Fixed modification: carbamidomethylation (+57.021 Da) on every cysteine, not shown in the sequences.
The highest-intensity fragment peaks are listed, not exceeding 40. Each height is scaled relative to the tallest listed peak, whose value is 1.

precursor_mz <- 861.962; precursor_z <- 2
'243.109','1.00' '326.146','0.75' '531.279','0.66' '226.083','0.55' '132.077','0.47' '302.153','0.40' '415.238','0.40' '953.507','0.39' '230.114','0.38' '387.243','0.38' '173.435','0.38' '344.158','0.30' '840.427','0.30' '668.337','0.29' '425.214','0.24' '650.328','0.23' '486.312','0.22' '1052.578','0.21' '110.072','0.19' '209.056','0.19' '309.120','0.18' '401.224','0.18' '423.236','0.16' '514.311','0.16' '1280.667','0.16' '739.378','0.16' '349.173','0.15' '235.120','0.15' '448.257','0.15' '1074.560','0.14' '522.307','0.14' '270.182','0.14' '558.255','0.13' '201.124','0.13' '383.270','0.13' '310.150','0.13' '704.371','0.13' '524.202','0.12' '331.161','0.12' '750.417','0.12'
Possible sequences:
* NQTVDLVLTAHPTQSV - fairly high
Modified residues: none | Chemical formula: C74H123N21O26 | Calculated monoisotopic mass: 1721.8948 Da | Intensity explained: 59% | Backbone bonds with an ion: 9 of 15 | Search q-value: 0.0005 | Neutral mass: 1721.909 Da | Peptide ends: one end was not made by the enzyme | Residues whose order the peaks leave open: N1-Q2, V4-D5, P12-V16
Assigned peaks: imm. H at 110.072; internal TV at 201.124; b_2-NH3 at 226.083; internal QT at 230.114; internal HP at 235.120; b_2 at 243.109; internal TAH at 310.150; b_3-H2O at 326.146; b_3 at 344.158; internal LTAH at 423.236; b_4-H2O at 425.214; y_5 at 531.279; b_5 at 558.255; y_6-H2O at 650.328; y_6 at 668.337; y_7 at 739.378; y_8 at 840.427; y_9 at 953.507; y_10 at 1052.578

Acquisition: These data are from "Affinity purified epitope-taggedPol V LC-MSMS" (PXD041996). Material from Arabidopsis thaliana was analysed. Sample conditions: strain: T87 cell line; material: cultured cells; genotype: stably expressing 3xFLAG-10xHis-NRPE1 and GFP; extract: anti-FLAG affinity purified Pol V complex; medium: JPL3 medium. enzyme=trypsin. Instrument = Q Exactive; fragmentation = HCD.